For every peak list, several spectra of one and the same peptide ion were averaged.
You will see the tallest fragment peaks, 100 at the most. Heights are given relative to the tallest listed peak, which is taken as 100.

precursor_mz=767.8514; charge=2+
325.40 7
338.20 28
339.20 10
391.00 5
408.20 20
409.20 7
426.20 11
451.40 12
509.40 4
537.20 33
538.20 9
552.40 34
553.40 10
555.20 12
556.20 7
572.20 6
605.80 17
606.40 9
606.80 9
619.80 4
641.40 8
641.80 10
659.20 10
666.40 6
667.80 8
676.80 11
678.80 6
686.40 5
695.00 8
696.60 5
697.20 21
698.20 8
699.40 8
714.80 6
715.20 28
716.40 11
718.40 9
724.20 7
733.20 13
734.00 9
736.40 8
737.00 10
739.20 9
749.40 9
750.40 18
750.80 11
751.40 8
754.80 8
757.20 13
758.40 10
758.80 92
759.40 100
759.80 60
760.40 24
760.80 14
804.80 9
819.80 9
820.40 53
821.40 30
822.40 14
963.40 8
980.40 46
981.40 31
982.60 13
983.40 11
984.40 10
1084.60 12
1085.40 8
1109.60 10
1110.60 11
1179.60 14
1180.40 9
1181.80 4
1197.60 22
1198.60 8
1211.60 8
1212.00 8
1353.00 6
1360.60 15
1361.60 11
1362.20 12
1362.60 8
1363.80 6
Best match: Q[Gln->pyro-Glu]AAATEC[Carbamidomethyl]PGNTLYR
Posterior probability: 0.99
Next best: none
Elemental formula: C64H99N19O23S
Theoretical neutral mass: 1533.6882 Da
Share of listed intensity explained: 51%
Peak annotations:
325.40 → b4
338.20 → y2
408.20 → b5-H2O
426.20 → b5
451.40 → y3
537.20 → b6-H2O
552.40 → y4
553.40 → y4 isotope
555.20 → b6
605.80 → y10++
641.40 → y11++
666.40 → y5
667.80 → y12-H2O++
676.80 → y12++
697.20 → b7-H2O
715.20 → b7
758.80 → p-H2O++
820.40 → y7
821.40 → y7 isotope
963.40 → y8-NH3
980.40 → y8
981.40 → y8 isotope
1084.60 → b11
1085.40 → b11 isotope
1109.60 → y9
1179.60 → b12-H2O
1180.40 → b12-H2O isotope
1197.60 → b12
1198.60 → b12 isotope
1360.60 → b13
1361.60 → b13 isotope

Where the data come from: Organism: Danio rerio. The technique used to fragment the peptides was CID. MS2 resolution: low (0.5 m/z tolerance).